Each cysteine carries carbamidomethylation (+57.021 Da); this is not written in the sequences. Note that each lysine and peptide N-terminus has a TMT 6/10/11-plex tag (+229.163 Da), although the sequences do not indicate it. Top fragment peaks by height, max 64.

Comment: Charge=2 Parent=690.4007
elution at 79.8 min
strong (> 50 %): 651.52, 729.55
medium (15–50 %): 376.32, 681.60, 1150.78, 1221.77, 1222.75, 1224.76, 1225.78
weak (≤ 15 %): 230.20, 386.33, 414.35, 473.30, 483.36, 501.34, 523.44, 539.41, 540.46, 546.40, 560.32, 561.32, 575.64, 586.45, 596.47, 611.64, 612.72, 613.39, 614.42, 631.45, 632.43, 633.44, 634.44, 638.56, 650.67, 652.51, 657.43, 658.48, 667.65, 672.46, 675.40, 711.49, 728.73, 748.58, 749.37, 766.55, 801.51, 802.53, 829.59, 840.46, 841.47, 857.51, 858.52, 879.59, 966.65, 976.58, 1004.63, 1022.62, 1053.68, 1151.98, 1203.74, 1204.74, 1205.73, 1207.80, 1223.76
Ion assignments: 376.32 = y1 +K, 523.44 = y2 +F, 651.52 = y3 +Q, 766.55 = y4 +D, 879.59 = y5 +L, 966.65 = y6 +S, 1053.68 = y7 +S, 414.35 = b2 +PS, 501.34 = b3 +S, 614.42 = b4 +L, 729.55 = b5 +D, 857.51 = b6 +Q, 1004.63 = b7 +F, 633.44 = y3-H2O, 634.44 = y3-NH3, 748.58 = y4-H2O, 483.36 = b3-H2O, 596.47 = b4-H2O, 711.49 = b5-H2O, 386.33 = a2, 473.30 = a3, 586.45 = a4, 976.58 = a7, 681.60 = parent-H2O++, 652.51 = y3 iso1, 858.52 = b6 iso1
Sequences that fit:
- PSSLDQFK - 0.99
Modifications: only the fixed ones; Elemental formula: C57[13C]8H104N12[15N]2O18; Precursor mass error: +0.5 ppm; Share of listed intensity explained: 61%; Bonds covered: 7 of 7; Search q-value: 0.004; Species: Homo sapiens

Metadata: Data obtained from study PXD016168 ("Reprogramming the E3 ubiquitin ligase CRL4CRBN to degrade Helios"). Material from Homo sapiens was analysed. The sample was digested using trypsin. Data were collected with CID fragmentation on Orbitrap Fusion Lumos. The fragment scans are low resolution (about ±0.5 m/z).